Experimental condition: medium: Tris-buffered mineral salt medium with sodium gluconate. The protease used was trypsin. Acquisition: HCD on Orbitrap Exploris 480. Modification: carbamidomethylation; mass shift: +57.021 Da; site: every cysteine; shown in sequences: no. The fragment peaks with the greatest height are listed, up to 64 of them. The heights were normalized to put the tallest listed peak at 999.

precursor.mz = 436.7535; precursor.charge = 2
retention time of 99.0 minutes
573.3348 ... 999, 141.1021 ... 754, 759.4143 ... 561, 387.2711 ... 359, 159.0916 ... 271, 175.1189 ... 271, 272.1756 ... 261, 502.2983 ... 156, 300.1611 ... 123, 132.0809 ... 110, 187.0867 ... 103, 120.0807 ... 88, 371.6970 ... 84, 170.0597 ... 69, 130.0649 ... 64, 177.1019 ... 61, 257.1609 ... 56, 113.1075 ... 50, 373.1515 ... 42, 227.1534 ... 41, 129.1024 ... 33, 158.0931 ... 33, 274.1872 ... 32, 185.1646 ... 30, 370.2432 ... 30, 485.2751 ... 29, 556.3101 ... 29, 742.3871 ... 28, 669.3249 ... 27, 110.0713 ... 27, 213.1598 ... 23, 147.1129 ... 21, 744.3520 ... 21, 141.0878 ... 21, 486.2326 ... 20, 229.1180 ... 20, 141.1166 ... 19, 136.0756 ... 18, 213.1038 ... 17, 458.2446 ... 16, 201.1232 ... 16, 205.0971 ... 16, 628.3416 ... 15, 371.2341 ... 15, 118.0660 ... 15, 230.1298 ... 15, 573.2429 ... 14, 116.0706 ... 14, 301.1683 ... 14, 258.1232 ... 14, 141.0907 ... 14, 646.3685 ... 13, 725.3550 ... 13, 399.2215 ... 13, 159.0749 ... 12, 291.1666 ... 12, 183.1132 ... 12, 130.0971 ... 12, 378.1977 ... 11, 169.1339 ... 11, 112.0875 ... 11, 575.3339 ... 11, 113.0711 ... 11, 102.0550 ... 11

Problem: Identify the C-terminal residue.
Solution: Arginine, written R.

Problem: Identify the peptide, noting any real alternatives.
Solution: IWADLVR
Chance of being right: 99%

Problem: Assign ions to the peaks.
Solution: [(573.3348, "y5+"), (759.4143, "y6+"), (387.2711, "y3+"), (159.0916, "W immonium"), (175.1189, "y1+"), (272.1756, "a2+"), (502.2983, "y4+"), (371.6970, "y6-NH3++"), (257.1609, "y2-NH3+"), (373.1515, "internal WAD"), (158.0931, "y1-NH3+"), (274.1872, "y2+"), (185.1646, "internal LV-CO"), (370.2432, "y3-NH3+"), (485.2751, "y4-NH3+"), (556.3101, "y5-NH3+"), (742.3871, "y6-NH3+"), (213.1598, "internal LV"), (486.2326, "b4+"), (229.1180, "internal DL"), (201.1232, "internal DL-CO"), (230.1298, "internal WA-CO"), (258.1232, "internal WA"), (399.2215, "internal ADLV"), (112.0875, "R-NH3 immonium")]

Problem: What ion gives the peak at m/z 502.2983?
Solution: That peak, m/z 502.2983, is y4+: the last 4 residues (DLVR), charge 1+.